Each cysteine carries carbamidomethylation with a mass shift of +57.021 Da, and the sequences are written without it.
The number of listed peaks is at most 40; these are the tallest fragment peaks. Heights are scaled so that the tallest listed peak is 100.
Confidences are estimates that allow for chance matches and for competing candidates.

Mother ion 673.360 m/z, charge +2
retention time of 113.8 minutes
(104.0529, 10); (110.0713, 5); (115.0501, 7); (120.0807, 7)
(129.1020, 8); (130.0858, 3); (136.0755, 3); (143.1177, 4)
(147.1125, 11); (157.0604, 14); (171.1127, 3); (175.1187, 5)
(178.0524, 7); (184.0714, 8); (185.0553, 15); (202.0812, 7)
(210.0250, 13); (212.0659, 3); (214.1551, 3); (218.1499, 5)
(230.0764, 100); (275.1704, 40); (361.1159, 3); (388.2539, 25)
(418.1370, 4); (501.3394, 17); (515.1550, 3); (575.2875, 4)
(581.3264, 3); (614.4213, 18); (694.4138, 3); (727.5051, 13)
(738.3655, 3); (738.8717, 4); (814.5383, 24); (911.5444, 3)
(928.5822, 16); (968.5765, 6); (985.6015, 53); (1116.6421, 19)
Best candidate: NN[+0.9840]MGNSLLLIGAK
Confidence in the match: 0.60
Lower-ranked matches: N[+0.9840]NMGNSLLLIGAK (0.35)
Protein's organism: Pseudomonas aeruginosa
Matched peaks (top candidate): immonium M 104.0529, y1-H2O+ 129.1020, y1-NH3+ 130.0858, IG-CO internal 143.1177, y1+ 147.1125, IG internal 171.1127, a2+ 202.0812, b2-H2O+ 212.0659, y2+ 218.1499, b2+ 230.0764, y3+ 275.1704, b3+ 361.1159, y4+ 388.2539, b4+ 418.1370, y5+ 501.3394, b5-NH3+ 515.1550, y6+ 614.4213, y7+ 727.5051, y8+ 814.5383, y9+ 928.5822, y10-NH3+ 968.5765, y10+ 985.6015, y11+ 1116.6421

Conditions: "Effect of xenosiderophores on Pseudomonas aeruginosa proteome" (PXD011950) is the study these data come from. The origin of the sample is Pseudomonas aeruginosa PAO1. Cells lysed by sonication; protein precipitated with ammonium acetate in methanol, reduced, alkylated and digested with trypsin; nanoLC-MS/MS on an EASY-nLC 1000 with a Q Exactive Plus, label-free shotgun proteomics. Experimental condition: strain: PAO1; material: cell lysate; medium: iron-starvation medium. The proteins were cleaved with trypsin.